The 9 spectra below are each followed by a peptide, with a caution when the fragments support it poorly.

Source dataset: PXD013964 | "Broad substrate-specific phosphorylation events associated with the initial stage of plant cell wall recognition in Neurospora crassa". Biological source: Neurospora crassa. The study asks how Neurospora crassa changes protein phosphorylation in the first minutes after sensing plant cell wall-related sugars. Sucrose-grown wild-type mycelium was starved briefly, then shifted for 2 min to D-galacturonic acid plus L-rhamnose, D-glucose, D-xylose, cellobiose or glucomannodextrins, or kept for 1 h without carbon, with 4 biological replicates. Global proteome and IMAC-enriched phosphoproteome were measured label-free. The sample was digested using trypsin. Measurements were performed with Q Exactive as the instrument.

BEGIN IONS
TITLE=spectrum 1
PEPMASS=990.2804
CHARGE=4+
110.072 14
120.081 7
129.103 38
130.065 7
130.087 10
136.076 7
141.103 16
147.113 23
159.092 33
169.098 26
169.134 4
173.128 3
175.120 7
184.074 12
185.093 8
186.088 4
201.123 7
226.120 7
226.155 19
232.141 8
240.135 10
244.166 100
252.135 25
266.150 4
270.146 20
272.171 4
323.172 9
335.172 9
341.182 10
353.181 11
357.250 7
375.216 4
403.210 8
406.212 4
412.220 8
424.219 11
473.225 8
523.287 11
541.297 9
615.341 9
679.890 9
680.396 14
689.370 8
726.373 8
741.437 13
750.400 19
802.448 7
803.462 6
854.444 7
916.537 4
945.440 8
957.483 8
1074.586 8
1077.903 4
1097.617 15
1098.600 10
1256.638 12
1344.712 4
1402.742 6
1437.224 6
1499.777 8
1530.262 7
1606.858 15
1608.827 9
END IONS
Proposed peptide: APATTVGQPSLNPLSRPVPIDGSVTPPAHPTADGLWIPK at M+3 (toss-up, 45%); APATTVGQPSLN[Deamidated]PLSRPVPIDGSVTPPAHPTADGLWIPK at M+2 (toss-up, 40%)
From protein: Trehalose-phosphatase (NCU05041, Q7RX47) | Protein positions: 217-255
Identified fragments for the leading candidate: 110.072 imm H; 129.103 y1-H2O; 130.087 y1-NH3; 141.103 a2; 147.113 y1; 159.092 imm W; 169.098 b2; 173.128 int(TV-CO); 185.093 int(PS); 186.088 int(GQ); 201.123 int(TV); 226.120 int(QP); 226.155 y2-H2O; 240.135 b3; 244.166 y2; 252.135 int(PAT-H2O); 266.150 int(PPA); 270.146 int(PAT); 272.171 y4^2+; 323.172 b4-H2O; 341.182 b4; 357.250 y3; 403.210 int(PPAH); 412.220 y11^3+; 424.219 b5-H2O; 523.287 b6-H2O; 541.297 b6; 726.373 b8; 750.400 y14^2+; 1097.617 y10; 1402.742 y13; 1499.777 y14; 1606.858 y31-NH3^2+

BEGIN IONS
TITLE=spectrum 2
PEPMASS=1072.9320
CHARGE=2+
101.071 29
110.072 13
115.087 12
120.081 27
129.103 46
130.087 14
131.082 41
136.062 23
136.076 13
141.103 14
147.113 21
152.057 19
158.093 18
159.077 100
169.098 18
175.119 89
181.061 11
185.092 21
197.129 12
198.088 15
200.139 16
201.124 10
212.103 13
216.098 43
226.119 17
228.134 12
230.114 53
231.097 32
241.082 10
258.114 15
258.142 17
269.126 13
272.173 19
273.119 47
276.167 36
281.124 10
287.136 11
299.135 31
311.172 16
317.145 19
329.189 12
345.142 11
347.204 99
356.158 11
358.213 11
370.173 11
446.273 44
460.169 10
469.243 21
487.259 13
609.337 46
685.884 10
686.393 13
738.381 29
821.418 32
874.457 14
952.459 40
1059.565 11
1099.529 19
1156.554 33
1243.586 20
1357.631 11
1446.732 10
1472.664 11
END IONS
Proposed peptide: SAASQEDNSGFMT[Phospho]EYVATR at M+1 (near certain, 99%)
From protein: Mitogen-activated protein kinase (mak-2, V5IKE7) | Protein positions: 168-186 | Residues the ladder does not order: S1-A2, Q5-T13
Identified fragments: 101.071 imm Q; 120.081 imm F; 131.082 a2; 136.076 imm Y; 158.093 y1-NH3; 159.077 b2; 175.119 y1; 198.088 int(SQ-H2O); 212.103 b3-H2O; 216.098 int(SQ); 230.114 b3; 269.126 int(ASQ-H2O); 276.167 y2; 287.136 int(ASQ); 299.135 b4-H2O; 317.145 b4; 345.142 int(SQE); 347.204 y3; 446.273 y4; 460.169 int(SQED); 609.337 y5; 738.381 y6; 821.418 y7-H3PO4; 952.459 y8-H3PO4; 1099.529 y9-H3PO4; 1156.554 y10-H3PO4; 1243.586 y11-H3PO4; 1357.631 y12-H3PO4

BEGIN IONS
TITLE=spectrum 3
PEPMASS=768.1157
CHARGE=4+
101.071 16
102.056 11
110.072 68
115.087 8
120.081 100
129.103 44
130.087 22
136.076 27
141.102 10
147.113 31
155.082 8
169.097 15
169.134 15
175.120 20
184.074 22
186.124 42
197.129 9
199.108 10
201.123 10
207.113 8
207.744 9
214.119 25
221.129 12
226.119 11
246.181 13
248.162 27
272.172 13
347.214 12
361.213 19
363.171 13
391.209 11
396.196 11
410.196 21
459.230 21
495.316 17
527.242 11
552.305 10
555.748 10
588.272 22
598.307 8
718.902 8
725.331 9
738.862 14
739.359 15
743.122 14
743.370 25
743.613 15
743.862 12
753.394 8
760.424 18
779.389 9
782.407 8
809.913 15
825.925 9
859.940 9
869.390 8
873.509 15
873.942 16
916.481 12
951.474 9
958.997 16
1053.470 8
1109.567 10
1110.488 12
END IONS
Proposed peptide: AYRPYQPYRPPTQQLGPSGSHETNS[Phospho]R at M+2 (toss-up, 60%); AYRPYQPYRPPTQQLGPSGSHET[Phospho]NSR at M+2 (long shot, 30%)
From protein: Uncharacterized protein (NCU09681, Q7S7C7) | Protein positions: 35-60
Identified fragments for the leading candidate: 101.071 imm Q; 102.056 imm E; 110.072 imm H; 136.076 imm Y; 175.120 y1; 207.113 a2; 363.171 y6-H3PO4^2+; 391.209 b3; 459.230 y4-H3PO4; 527.242 y10-H3PO4^2+; 555.748 y11-H3PO4^2+; 588.272 y5-H3PO4; 598.307 b9^2+; 725.331 y6-H3PO4; 743.122 precursor-H3PO4^4+; 743.370 precursor-H3PO4^4+ M+1; 779.389 b6; 809.913 b13^2+; 869.390 y8-H3PO4; 873.942 b14^2+; 958.997 b16^2+; 1053.470 y10-H3PO4; 1110.488 y11-H3PO4

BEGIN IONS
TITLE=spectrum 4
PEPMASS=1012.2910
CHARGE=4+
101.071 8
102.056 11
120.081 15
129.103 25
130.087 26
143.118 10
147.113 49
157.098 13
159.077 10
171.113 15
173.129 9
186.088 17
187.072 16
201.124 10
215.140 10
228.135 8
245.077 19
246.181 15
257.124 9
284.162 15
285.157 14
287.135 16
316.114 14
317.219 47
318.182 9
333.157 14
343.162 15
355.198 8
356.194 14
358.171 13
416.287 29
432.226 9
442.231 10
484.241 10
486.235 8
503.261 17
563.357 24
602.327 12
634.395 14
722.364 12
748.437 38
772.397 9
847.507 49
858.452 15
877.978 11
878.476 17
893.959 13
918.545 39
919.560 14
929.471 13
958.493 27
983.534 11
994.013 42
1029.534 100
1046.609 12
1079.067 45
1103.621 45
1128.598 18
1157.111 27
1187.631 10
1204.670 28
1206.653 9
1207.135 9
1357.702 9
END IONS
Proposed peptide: LSTAEIEAALIEHHSIAEAAVVGVADELTGQAVNAFVAVK at M+2 (near certain, 99%)
From protein: Acetyl-coenzyme A synthetase (acu-5, P16929) | Protein positions: 544-583 | Residues the ladder does not order: L1-S2, T3-I16, A17-E18, A25-L28
Identified fragments: 101.071 imm Q; 102.056 imm E; 120.081 imm F; 129.103 y1-H2O; 130.087 y1-NH3; 143.118 int(AV-CO); 147.113 y1; 157.098 int(VG); 159.077 int(TG); 171.113 int(AV); 173.129 a2; 186.088 int(GQ); 187.072 int(AD); 201.124 b2; 215.140 int(LT); 228.135 int(GVA); 245.077 int(DE); 246.181 y2; 257.124 int(GQA); 284.162 b3-H2O; 285.157 int(AVN); 287.135 int(TGQ); 316.114 int(ADE); 317.219 y3; 318.182 int(AFV); 333.157 int(NAF); 343.162 int(AEAA); 355.198 b4-H2O; 356.194 int(GQAV); 358.171 int(TGQA); 416.287 y4; 432.226 int(VNAF); 484.241 b5-H2O; 563.357 y5; 634.395 y6; 748.437 y7; 847.507 y8; 858.452 b16^2+; 918.545 y9; 958.493 b18^2+; 994.013 b19^2+; 1029.534 b20^2+; 1046.609 y10; 1079.067 b21^2+; 1103.621 y11; 1128.598 b22^2+; 1157.111 b23^2+; 1204.670 y12; 1206.653 b24^2+

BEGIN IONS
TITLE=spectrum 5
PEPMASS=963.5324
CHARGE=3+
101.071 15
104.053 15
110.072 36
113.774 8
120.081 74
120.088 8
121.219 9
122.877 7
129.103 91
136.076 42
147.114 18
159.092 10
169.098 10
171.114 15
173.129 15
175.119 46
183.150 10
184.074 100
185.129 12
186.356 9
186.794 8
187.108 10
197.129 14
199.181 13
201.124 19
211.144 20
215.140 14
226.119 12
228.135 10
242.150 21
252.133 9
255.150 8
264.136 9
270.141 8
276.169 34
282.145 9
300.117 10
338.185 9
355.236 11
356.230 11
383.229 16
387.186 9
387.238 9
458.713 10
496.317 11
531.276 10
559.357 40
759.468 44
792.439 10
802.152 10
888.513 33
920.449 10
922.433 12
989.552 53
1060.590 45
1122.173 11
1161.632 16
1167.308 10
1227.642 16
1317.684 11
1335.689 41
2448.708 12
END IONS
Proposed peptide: LKDFPPSLTDLLLVSSTATESIGLLTR at M+1 (very likely, 90%)
From protein: Nucleoporin Nup159/Nup146 N-terminal domain-containing protein (NCU08604, Q7SDF8) | Protein positions: 317-343 | Residues the ladder does not order: L1-L11, L12-V14, S21-I22, G23-L25
Identified fragments: 120.081 imm F; 175.119 y1; 276.169 y2; 282.145 int(PPS); 387.186 int(ESIG); 559.357 y5; 759.468 y7; 888.513 y8; 989.552 y9; 1060.590 y10; 1161.632 y11; 1227.642 b11; 1317.684 y13-H2O; 1335.689 y13

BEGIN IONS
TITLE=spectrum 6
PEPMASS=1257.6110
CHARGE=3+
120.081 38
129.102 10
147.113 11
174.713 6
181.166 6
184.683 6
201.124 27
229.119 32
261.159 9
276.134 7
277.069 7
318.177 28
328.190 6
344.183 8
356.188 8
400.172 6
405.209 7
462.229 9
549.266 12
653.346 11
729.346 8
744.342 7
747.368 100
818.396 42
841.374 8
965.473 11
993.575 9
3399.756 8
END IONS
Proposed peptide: DLVETGDEVTKIEGVFSGTMSFLFNSFAPTSGSGGGK at M+2 (very likely, 85%)
From protein: Homoserine dehydrogenase (NCU03935, Q7RZC2) | Protein positions: 162-198 | Residues the ladder does not order: D1-L2, E4-S26, P29-T30
Identified fragments: 120.081 imm F; 129.102 y1-H2O; 147.113 y1; 201.124 a2; 229.119 b2; 261.159 y3; 318.177 y4; 328.190 b3; 405.209 y5; 462.229 y6; 549.266 y7; 729.346 y9-H2O; 747.368 y9; 818.396 y10; 841.374 b8-H2O; 965.473 y11

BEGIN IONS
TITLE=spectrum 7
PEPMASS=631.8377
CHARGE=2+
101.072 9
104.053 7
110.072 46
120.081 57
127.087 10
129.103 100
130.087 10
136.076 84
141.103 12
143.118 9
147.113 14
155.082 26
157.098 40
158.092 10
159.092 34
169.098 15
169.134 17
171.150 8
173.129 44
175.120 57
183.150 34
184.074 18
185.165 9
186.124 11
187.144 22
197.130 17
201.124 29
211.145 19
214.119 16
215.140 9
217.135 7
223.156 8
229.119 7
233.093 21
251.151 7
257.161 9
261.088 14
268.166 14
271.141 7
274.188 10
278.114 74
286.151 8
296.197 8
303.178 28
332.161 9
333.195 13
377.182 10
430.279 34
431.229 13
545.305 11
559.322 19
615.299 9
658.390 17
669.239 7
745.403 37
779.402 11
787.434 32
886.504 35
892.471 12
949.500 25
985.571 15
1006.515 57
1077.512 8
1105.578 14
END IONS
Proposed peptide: GVVGGFWEGVVR at M+1 (near certain, 99%)
From protein: Tubulin-tyrosine ligase (NCU04743, Q7S6G3) | Protein positions: 813-824 | Residues the ladder does not order: G1-V2, G9-V10
Identified fragments: 120.081 imm F; 129.103 a2; 157.098 b2; 158.092 y1-NH3; 159.092 imm W; 175.120 y1; 214.119 int(VGG); 257.161 y2-NH3; 274.188 y2; 430.279 y4; 559.322 y5; 745.403 y6; 892.471 y7; 949.500 y8; 1006.515 y9; 1105.578 y10

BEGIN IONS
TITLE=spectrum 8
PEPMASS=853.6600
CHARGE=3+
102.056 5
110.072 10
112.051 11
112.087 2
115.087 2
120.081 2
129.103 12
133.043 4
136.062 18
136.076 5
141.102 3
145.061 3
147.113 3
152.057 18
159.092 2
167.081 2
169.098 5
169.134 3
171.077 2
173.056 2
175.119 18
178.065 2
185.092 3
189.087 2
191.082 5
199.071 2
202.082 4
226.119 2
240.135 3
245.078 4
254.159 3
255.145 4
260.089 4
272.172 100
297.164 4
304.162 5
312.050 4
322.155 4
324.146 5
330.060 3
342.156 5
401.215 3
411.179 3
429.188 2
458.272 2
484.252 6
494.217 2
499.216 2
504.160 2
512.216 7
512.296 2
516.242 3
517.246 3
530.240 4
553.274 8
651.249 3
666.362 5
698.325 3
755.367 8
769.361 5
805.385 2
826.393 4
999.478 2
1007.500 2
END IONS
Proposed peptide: GFHSTPAASGDEDSDC[Carbamidomethyl]C[Carbamidomethyl]LS[Phospho]PDPR at M+1 (near certain, 99%)
From protein: Serine/threonine-protein kinase psk1 (stk-11, V5IPI0) | Protein positions: 15-37 | Residues the ladder does not order: G1-H3, P6-A7, S9-L18, P20-D21
Identified fragments: 102.056 imm E; 110.072 imm H; 112.087 imm R-NH3; 120.081 imm F; 133.043 imm C(cam); 141.102 int(PA-CO); 145.061 int(SG); 169.098 int(PA); 171.077 int(ST-H2O); 173.056 int(GD); 175.119 y1; 189.087 int(ST); 240.135 int(PAA); 245.078 int(DE); 254.159 y2-H2O; 255.145 y2-NH3; 260.089 int(SGD); 272.172 y2; 324.146 b3-H2O; 342.156 b3; 411.179 b4-H2O; 429.188 b4; 484.252 y4; 499.216 int(PAASGD); 530.240 b5; 553.274 y5-H3PO4; 651.249 y5; 666.362 y6-H3PO4; 698.325 b7; 769.361 b8; 826.393 y7-H3PO4

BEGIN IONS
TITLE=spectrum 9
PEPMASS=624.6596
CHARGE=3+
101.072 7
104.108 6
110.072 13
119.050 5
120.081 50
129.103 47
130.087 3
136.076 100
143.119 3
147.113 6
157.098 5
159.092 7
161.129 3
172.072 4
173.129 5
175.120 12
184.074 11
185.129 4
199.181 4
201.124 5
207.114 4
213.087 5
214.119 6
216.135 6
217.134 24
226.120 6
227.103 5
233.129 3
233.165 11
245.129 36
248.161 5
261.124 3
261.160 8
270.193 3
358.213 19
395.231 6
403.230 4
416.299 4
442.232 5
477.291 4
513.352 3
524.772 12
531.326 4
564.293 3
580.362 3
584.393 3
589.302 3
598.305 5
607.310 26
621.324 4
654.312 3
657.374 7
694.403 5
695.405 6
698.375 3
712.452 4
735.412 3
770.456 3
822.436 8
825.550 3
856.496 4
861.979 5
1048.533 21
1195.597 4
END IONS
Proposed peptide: none found